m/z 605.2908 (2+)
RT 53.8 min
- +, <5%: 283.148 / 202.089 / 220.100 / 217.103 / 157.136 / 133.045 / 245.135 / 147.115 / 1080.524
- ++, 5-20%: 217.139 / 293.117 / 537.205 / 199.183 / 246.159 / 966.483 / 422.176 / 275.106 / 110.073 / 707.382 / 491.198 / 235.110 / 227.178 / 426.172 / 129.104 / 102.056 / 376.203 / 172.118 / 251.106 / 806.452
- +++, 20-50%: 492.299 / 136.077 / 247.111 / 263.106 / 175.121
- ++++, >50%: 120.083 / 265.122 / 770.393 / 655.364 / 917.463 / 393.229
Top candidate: EYFDYVFAR (secure, 99%)
PTMs: none
Elemental formula: C59H76N12O16
Precursor error: +13.9 ppm
Explained intensity: 80%
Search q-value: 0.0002
Protein: YjjG family noncanonical pyrimidine nucleotidase (RAK27_01575, A0AAW9JPT9)
Residues: 159-167
Organism: Carnobacterium maltaromaticum
Matched peaks: 175.121 -> y1 | 246.159 -> y2 | 393.229 -> y3 | 492.299 -> y4 | 655.364 -> y5 | 770.393 -> y6 | 917.463 -> y7 | 1080.524 -> y8 | 293.117 -> b2 | 376.203 -> y3-NH3 | 275.106 -> b2-H2O | 422.176 -> b3-H2O | 537.205 -> b4-H2O | 102.056 -> a1 | 265.122 -> a2 | 235.110 -> FD-CO internal | 263.106 -> FD internal | 426.172 -> YFD internal | 120.083 -> F immonium | 136.077 -> Y immonium

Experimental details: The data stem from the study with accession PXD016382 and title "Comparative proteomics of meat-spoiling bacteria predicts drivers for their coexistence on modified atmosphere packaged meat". Experimental condition: material: bacterial cells; medium: meat simulation medium; time: exponential growth phase. Protein digestion was performed with trypsin. MS instrument: Q Exactive HF-X | fragmentation: HCD.